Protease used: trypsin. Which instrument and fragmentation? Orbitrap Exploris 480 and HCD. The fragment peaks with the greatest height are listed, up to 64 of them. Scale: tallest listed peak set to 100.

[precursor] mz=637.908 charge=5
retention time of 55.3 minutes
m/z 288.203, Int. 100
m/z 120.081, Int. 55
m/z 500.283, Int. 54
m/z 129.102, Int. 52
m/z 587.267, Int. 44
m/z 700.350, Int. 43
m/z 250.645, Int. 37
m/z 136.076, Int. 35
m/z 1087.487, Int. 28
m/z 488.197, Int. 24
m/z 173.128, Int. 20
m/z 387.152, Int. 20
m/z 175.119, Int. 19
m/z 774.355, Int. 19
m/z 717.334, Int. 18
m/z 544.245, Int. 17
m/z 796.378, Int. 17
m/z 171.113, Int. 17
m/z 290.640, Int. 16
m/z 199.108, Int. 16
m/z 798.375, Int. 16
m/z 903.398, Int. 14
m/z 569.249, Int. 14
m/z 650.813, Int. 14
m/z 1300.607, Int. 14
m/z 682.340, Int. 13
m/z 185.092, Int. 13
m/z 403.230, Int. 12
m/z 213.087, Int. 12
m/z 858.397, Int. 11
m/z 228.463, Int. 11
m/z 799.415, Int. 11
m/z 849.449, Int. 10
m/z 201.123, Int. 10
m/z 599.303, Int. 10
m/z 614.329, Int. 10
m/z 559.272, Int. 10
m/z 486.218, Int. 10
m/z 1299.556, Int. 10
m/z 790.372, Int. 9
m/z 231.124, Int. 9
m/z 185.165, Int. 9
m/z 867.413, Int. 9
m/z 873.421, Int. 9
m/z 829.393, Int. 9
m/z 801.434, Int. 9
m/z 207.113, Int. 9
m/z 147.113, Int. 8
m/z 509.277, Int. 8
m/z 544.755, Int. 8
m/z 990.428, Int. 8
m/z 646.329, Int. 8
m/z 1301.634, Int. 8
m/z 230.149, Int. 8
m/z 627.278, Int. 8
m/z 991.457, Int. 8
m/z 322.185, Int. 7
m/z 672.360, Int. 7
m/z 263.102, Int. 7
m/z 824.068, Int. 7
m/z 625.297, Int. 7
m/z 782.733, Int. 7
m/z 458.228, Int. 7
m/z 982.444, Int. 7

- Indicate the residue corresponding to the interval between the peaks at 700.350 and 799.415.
  The gap equals 99.065 and corresponds to valine (V), which has a residue mass of 99.068.

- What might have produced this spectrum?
  TPSSDVLVFDYTKHPAKPDPSGECNPDLR
Conf.: near certain, 99%

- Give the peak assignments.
  175.119 = y1 +R, 288.203 = y2 +L, 403.230 = y3 +D, 500.283 = y4 +P, 250.645 = y4 2+, 614.329 = y5 +N, 717.334 = y6 +C, 903.398 = y8 +GE, 990.428 = y9 +S, 1087.487 = y10 +P, 544.245 = y10 2+, 1299.556 = y12 +PD, 798.375 = y15 2+ +PAK, 796.378 = y21 3+, 829.393 = y22 3+ +V, 199.108 = b2 +TP, 488.197 = b5 +SSD, 587.267 = b6 +V, 700.350 = b7 +L, 799.415 = b8 +V, 858.397 = y16-NH3 2+, 569.249 = b6-H2O, 682.340 = b7-H2O, 171.113 = a2, 559.272 = a6, 672.360 = a7, 185.092 = internal-PS, 213.087 = internal-PD, 230.149 = internal-TK, 263.102 = internal-FD, 387.152 = internal-PSSD, 486.218 = internal-PSSDV, 599.303 = internal-PSSDVL, 120.081 = Imm-F, 136.076 = Imm-Y